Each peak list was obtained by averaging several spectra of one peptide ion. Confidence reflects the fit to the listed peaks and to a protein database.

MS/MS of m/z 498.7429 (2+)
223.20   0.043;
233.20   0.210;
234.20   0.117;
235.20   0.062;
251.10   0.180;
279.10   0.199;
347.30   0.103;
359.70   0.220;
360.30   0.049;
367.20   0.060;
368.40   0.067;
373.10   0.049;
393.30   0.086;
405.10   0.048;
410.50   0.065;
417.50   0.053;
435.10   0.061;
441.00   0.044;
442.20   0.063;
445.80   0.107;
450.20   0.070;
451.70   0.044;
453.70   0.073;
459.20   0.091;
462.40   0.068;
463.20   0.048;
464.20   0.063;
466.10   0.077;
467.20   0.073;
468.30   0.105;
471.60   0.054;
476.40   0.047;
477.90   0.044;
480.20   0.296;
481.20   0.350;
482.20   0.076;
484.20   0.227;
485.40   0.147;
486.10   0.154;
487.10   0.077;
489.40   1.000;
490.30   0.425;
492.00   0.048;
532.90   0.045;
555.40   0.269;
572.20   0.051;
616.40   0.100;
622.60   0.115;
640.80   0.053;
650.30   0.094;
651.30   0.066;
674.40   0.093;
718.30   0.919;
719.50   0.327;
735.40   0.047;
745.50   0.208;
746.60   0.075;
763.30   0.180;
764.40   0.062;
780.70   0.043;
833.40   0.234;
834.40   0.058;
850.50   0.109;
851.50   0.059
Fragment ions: 489.40: prec-H2O^2 | 718.30: y_6 | 555.40: y_5 | 833.40: y_7 | 484.20: y_4 | 359.70: y_6^2 | 745.50: b_6-H2O | 279.10: b_2 | 251.10: a_2 | 763.30: b_6 | 850.50: b_7 | 347.30: y_3 | 650.30: b_5 | 746.60: b_6-H2O isotope | 442.20: b_3 | 764.40: b_6 isotope | 851.50: b_7 isotope | 834.40: y_7 isotope
Top hit: YDYAHISK (prob. 0.99)
Modifications: none; Share of listed intensity explained: 49%; Taxon: Schizosaccharomyces pombe; Stretches of unproven order: none

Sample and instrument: The sample was obtained from Schizosaccharomyces pombe. Fragmentation method: CID. Low-resolution MS/MS; allow 0.5 m/z on fragment masses.